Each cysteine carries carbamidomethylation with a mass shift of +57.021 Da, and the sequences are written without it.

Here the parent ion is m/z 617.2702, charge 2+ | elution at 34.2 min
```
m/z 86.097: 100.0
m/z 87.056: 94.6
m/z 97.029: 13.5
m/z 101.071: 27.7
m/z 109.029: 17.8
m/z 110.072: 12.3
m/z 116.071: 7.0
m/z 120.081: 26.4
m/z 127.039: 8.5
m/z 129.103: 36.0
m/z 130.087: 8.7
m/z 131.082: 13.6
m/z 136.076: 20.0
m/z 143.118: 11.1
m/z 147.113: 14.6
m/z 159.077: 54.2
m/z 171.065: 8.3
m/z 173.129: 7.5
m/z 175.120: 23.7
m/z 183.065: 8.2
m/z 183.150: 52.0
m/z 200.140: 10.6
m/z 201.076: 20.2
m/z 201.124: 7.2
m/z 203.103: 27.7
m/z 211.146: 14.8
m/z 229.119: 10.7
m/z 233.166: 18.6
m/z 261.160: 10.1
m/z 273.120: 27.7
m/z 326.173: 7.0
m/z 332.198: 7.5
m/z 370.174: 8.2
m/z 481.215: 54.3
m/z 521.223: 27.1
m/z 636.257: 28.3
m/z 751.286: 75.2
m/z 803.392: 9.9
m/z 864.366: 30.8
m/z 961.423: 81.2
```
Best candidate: TGNPIDDCWR
Assignment confidence: 0.99
Could also be: none found
Mods: only the fixed ones | Theoretical neutral mass: 1232.5244 Da | Precursor mass error: +1.2 ppm | Intensity explained: 66% | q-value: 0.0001
Labelled peaks:
L/I immonium 86.097
N immonium 87.056
a2 131.082
b2 159.077
y1 175.120
int. PI-CO 183.150
int. ID-CO 201.124
int. PI 211.146
int. ID 229.119
b3 273.120
int. PID 326.173
b4 370.174
y7 2+ 481.215
y4 636.257
y5 751.286
y6 864.366
y7 961.423

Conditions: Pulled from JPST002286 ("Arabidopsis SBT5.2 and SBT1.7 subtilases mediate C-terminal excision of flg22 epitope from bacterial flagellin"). Sample conditions: organism: Arabidopsis thaliana; strain: Columbia; material: submerged culture medium; genotype: wild type; medium: B5 liquid medium with 1% sucrose; extract: Lys-C/trypsin digest. For digestion, trypsin was used. The mass spectrometer used was Q Exactive, with HCD as the fragmentation method.